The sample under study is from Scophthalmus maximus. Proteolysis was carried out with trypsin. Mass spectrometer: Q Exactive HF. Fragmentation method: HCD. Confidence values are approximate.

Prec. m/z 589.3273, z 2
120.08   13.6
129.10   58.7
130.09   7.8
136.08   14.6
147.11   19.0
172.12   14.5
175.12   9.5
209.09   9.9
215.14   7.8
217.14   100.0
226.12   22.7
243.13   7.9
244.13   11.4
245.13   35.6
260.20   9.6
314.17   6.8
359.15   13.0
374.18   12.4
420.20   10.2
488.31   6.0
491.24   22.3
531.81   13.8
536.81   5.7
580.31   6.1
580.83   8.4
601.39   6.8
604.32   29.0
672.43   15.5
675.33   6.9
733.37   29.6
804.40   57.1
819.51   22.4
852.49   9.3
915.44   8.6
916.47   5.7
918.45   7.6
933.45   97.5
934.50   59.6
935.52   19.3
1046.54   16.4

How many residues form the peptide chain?
10 amino acid residues.

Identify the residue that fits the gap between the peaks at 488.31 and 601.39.
The match is leucine or isoleucine (L/I): gap 113.08, residue mass 113.08.

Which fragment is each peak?
147.11 [y1]; 260.20 [y2]; 488.31 [y4]; 601.39 [y5]; 672.43 [y6]; 531.81 [y9 2+]; 244.13 [b2]; 359.15 [b3]; 918.45 [b8]; 129.10 [y1-H2O]; 130.09 [y1-NH3]; 226.12 [b2-H2O]; 120.08 [imm. F]

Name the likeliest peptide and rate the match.
DKDFAIEVIK, 99%

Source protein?
inorganic diphosphatase (F2P81_020276, A0A6A4S5I2), residues 178 to 187 (not unique: other genes encoding it, 2).

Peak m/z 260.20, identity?
The ion at m/z 260.20 is y2, corresponding to the last 2 residues (IK), charge 1+.

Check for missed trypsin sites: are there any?
Cleavage did not occur after K2; the total is 1.